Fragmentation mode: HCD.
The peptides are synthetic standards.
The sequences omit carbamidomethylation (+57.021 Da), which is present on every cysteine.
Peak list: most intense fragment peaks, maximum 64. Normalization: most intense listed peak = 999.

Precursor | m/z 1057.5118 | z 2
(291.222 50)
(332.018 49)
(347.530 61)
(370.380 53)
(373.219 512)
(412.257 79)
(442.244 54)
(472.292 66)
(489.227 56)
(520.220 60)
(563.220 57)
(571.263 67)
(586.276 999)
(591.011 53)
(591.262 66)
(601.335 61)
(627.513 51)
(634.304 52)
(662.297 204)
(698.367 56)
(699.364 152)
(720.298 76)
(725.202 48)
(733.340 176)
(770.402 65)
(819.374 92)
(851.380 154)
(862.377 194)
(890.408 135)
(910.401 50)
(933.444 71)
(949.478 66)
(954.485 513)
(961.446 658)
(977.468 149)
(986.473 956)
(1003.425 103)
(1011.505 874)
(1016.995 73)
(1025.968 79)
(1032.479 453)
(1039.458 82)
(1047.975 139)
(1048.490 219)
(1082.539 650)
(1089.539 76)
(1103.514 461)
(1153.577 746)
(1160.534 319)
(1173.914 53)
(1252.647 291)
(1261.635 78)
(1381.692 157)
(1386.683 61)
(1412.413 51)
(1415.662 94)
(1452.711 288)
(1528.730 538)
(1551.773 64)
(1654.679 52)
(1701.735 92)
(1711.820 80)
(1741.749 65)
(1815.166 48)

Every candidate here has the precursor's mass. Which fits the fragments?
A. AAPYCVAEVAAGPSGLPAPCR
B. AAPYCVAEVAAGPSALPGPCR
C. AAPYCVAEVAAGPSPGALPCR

B: AAPYCVAEVAAGPSALPGPCR. Counting the matched b and y ions gives 19 for A, 24 for B and 19 for C.

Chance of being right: 0.99
Identified fragments:
mz,ion
489.227,y4
520.220,internal PYCV
563.220,b5
586.276,y5
591.262,internal PYCVA
634.304,a6
662.297,b6
699.364,y6
720.298,internal PYCVAE
733.340,b7
770.402,y7
862.377,b8
933.444,a9
954.485,y9
961.446,b9
977.468,y19-H2O^2
986.473,y19^2
1011.505,y10
1032.479,b10
1048.490,precursor-H2O^2
1082.539,y11
1103.514,b11
1153.577,y12
1160.534,b12
1252.647,y13
1381.692,y14
1415.662,b15
1452.711,y15
1528.730,b16
1551.773,y16
1711.820,y17